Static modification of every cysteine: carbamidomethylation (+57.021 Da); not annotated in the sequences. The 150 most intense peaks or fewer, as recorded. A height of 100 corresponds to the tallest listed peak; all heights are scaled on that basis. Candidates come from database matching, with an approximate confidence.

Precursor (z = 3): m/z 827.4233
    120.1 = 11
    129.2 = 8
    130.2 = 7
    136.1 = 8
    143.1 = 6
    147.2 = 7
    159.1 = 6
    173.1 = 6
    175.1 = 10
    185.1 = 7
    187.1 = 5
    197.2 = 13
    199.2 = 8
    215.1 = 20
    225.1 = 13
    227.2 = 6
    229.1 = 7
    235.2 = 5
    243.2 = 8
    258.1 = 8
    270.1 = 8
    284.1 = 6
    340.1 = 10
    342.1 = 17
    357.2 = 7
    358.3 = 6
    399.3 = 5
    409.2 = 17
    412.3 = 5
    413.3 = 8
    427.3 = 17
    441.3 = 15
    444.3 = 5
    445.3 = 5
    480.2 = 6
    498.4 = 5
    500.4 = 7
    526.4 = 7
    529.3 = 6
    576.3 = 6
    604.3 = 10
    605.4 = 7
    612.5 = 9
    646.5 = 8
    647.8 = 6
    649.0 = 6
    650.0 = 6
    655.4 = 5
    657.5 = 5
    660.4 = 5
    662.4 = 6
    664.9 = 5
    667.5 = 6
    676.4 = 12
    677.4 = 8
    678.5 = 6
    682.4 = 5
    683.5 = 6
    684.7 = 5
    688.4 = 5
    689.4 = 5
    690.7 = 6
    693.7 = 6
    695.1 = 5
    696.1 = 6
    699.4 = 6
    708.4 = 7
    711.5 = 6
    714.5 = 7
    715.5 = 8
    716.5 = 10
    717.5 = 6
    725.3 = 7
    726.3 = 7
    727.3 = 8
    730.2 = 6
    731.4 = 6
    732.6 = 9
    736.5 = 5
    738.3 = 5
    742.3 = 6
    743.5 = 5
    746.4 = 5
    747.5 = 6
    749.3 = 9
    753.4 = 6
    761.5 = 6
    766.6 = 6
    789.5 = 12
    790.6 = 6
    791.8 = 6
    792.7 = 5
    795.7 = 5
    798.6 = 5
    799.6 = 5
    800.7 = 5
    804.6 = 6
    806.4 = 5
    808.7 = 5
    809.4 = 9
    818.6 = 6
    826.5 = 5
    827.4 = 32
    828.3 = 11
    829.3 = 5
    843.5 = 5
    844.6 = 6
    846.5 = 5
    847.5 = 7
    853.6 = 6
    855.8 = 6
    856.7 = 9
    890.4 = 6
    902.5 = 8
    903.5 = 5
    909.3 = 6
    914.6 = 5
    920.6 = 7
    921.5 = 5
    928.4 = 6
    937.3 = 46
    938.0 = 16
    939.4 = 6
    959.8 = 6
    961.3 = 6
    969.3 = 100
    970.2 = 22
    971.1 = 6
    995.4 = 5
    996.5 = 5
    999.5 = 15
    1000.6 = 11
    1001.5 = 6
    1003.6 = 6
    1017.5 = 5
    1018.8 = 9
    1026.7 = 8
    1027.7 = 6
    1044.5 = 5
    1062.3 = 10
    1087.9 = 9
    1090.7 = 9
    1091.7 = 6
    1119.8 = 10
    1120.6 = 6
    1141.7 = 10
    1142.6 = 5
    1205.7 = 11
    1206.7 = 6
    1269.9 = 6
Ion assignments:
y16++ 969.3
a2 215.1
b4-H2O 427.3
b2-H2O 225.1
y6 789.5
y5 676.4
y10 1205.7
y1 175.1
y18++ 1062.3
b3-H2O 340.1
y19++ 1119.8
y17++ 1018.8
y9 1090.7
y12++ 749.3
y7 902.5
y2-H2O 270.1
b2 243.2
imm. Y 136.1
y4 529.3
y6 isotope 790.6
y9 isotope 1091.7
y10 isotope 1206.7
y8 1003.6
y7 isotope 903.5
Top hit: ELDSVPEDVYKDSTLIM(+15.99)QLLR
Confidence: confident
Other candidates: none found
Mass error: -1.4 ppm
Share of listed intensity explained: 25%
Cleavages seen: 13 of 20
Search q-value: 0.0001
Species: Exaiptasia diaphana
Residues the ladder does not order: E1-L2, P6-V9, Y10-K11, Q18-L20

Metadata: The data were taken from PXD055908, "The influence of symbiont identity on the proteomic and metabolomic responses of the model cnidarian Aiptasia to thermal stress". organism=Exaiptasia diaphana. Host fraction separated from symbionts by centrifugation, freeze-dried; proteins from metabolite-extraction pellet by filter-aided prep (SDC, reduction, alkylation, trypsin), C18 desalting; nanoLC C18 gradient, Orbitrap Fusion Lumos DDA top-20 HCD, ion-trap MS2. Sample details: material: host tissue fraction (symbionts removed). Protease used: trypsin. The mass spectrometer used was Orbitrap Fusion Lumos, with HCD as the fragmentation method. Expect fragment mass errors of up to 0.5 m/z.